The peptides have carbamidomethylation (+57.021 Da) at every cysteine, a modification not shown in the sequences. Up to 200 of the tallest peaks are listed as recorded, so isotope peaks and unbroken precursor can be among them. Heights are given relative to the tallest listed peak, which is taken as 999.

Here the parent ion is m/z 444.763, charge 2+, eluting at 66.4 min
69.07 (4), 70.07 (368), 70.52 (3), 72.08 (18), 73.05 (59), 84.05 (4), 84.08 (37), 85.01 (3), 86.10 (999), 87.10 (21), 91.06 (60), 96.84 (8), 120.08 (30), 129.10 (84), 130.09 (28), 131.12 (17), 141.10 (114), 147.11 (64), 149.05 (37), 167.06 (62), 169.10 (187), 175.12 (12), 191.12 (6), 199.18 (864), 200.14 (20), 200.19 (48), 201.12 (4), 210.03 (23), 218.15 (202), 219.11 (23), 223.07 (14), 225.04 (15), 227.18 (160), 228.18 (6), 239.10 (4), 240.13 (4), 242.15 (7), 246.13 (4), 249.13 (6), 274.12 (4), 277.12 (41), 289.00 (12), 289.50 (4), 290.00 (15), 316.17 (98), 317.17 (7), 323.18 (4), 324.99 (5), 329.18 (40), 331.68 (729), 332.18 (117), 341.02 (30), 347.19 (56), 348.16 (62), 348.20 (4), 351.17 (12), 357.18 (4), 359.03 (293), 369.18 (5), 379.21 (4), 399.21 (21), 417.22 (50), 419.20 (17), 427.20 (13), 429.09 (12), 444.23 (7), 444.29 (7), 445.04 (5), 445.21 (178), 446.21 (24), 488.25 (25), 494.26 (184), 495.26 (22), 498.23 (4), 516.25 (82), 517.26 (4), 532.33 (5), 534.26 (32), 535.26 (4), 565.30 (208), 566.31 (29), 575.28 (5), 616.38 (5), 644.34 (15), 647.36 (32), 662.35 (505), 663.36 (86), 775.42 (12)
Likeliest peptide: LIPAFEAK
How sure: strong
Alternative assignments: IIPAFEAK [very weak]
Leucine and isoleucine cannot be told apart here.
Modifications: none
Matched intensity: 85%
Bond coverage: 6 of 7
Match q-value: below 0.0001
Annotated peaks, assuming the first: 70.07: imm P, 84.05: imm E-H2O, 84.08: imm K-NH3, 86.10: imm L/I, 87.10: imm L/I iso1, 120.08: imm F, 129.10: y1-H2O, 130.09: y1-NH3, 141.10: PA-CO internal, 147.11: y1, 169.10: PA internal, 191.12: AF-CO internal, 199.18: a2, 200.14: y2-H2O, 200.19: a2 iso1, 201.12: y2-NH3, 218.15: y2, 219.11: AF internal, 227.18: b2, 228.18: b2 iso1, 249.13: FE-CO internal, 277.12: FE internal, 316.17: PAF internal, 317.17: PAF internal iso1, 329.18: y3-H2O, 331.68: y6^2, 332.18: y6^2 iso1, 347.19: y3, 348.16: AFE internal, 348.20: y3 iso1, 419.20: AFEA internal, 445.21: PAFE internal, 446.21: PAFE internal iso1, 494.26: y4, 495.26: y4 iso1, 516.25: PAFEA internal, 517.26: PAFEA internal iso1, 565.30: y5, 566.31: y5 iso1, 644.34: y6-H2O, 662.35: y6, 663.36: y6 iso1

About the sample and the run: Protease for the digest: trypsin. MS used: Q Exactive.